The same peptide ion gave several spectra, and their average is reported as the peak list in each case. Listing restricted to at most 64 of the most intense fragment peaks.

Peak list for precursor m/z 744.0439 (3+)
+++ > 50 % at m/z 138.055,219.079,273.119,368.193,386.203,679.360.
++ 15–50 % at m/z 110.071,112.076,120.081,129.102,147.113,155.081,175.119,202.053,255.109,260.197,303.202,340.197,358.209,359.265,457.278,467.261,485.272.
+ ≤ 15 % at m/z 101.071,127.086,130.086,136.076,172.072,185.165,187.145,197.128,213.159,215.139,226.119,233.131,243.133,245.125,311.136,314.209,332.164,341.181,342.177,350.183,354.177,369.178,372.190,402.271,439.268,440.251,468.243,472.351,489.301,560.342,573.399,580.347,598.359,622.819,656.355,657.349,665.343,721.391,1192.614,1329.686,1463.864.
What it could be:
#1 AM[Oxidation]IEAGAAAVHFEDQLASVK[Formyl]K [fairly confident, 90%]
Molecular formula: C97H156N26O32S
Monoisotopic mass: 2229.1100 Da
Matched intensity: 23%
From protein: Isocitrate lyase (aceA, P0A9G6)
Location: 174-194
Protein's organism: Escherichia coli
Order taken from the database: A1-M2, E4-V10, F12-L16
Matched peaks:
mz,ion
147.113,y1
303.202,y2
402.271,y3
489.301,y4
560.342,y5
1192.614,y10
1329.686,y11
665.343,y11^2+
219.079,b2
332.164,b3
129.102,y1-H2O
130.086,y1-NH3
155.081,b2-CH4SO
468.243,b5-CH4SO
101.071,imm(Q)
110.071,imm(H)
120.081,imm(F)

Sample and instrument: The specimen is from Escherichia coli. Fragmentation method: HCD.